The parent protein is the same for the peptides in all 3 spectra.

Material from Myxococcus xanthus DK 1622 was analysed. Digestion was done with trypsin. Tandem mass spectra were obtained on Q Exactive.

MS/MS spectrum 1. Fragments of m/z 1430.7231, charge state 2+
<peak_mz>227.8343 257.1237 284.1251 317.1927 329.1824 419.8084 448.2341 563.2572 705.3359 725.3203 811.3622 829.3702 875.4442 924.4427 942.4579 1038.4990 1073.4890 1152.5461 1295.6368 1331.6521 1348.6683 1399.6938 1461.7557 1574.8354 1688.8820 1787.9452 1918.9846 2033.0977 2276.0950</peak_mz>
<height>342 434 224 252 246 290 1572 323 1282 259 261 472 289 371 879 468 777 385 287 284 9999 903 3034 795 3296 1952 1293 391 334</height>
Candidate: SLQQQEDLMVNLLPVNYAVAADMAAR (confidence 99%)
Fragment assignments: y13 at 1348.6683 | y16 at 1688.8820 | y14 at 1461.7557 | y17 at 1787.9452 | y4 at 448.2341 | y18 at 1918.9846 | y7 at 705.3359 | b12 at 1399.6938 | b8 at 942.4579 | y15 at 1574.8354 | b9 at 1073.4890 | b7 at 829.3702 | y10 at 1038.4990 | int(QQ) at 257.1237 | y11 at 1152.5461 | b8-H2O at 924.4427 | y5 at 563.2572 | y9 at 875.4442 | y13-NH3 at 1331.6521 | b7-H2O at 811.3622 | y3 at 317.1927 | b3 at 329.1824

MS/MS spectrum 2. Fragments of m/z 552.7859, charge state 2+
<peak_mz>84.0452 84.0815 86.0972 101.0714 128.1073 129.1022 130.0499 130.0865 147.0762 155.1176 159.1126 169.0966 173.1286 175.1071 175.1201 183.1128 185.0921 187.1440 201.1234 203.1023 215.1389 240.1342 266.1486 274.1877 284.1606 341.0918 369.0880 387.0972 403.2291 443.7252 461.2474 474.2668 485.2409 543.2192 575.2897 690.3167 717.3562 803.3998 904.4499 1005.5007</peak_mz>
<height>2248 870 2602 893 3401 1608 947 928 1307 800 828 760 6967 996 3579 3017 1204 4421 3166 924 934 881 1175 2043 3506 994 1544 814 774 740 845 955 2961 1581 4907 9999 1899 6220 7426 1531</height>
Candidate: VTTLDNNTAR (confidence 99%)
Fragment assignments: y6 at 690.3167 | y8 at 904.4499 | a2 at 173.1286 | y7 at 803.3998 | y5 at 575.2897 | int(TL-CO) at 187.1440 | y1 at 175.1201 | b3-H2O at 284.1606 | b2 at 201.1234 | b2-H2O at 183.1128 | Imm-L/I at 86.0972 | y9 at 1005.5007 | int(TT-H2O) at 185.0921 | int(TT-CO) at 175.1071 | int(TL) at 215.1389 | int(TT) at 203.1023 | y4 at 461.2474 | y8-H2O^2+ at 443.7252

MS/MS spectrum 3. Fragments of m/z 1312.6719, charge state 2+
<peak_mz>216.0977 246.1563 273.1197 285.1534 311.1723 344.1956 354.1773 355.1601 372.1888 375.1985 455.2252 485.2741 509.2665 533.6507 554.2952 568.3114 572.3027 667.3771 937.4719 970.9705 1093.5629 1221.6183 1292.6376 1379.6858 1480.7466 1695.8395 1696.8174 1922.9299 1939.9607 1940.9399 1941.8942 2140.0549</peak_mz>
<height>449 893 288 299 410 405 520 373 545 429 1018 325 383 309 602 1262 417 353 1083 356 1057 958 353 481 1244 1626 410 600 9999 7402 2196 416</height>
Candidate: ISQGVSIPFSQTSAQGVNTTFVEAR (confidence 99%)
Fragment assignments: y18 at 1939.9607 | y16 at 1695.8395 | y14 at 1480.7466 | y8 at 937.4719 | y10 at 1093.5629 | y11 at 1221.6183 | y2 at 246.1563 | b6-H2O at 554.2952 | y18-NH3 at 1922.9299 | int(SQGV) at 372.1888 | y13 at 1379.6858 | int(SQ) at 216.0977 | y3 at 375.1985 | b6 at 572.3027 | y20 at 2140.0549 | b3-H2O at 311.1723 | y12 at 1292.6376 | b7-H2O at 667.3771 | b5 at 485.2741 | int(QGV) at 285.1534 | int(SQG) at 273.1197

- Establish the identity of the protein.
  Type IV pilus secretin PilQ (pilQ, Q1D0B4).

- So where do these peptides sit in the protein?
  SLQQQEDLMVNLLPVNYAVAADMAAR (568-593), VTTLDNNTAR (751-760), ISQGVSIPFSQTSAQGVNTTFVEAR (761-785).

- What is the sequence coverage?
  They cover 7% of the protein, 61 of its 901 residues.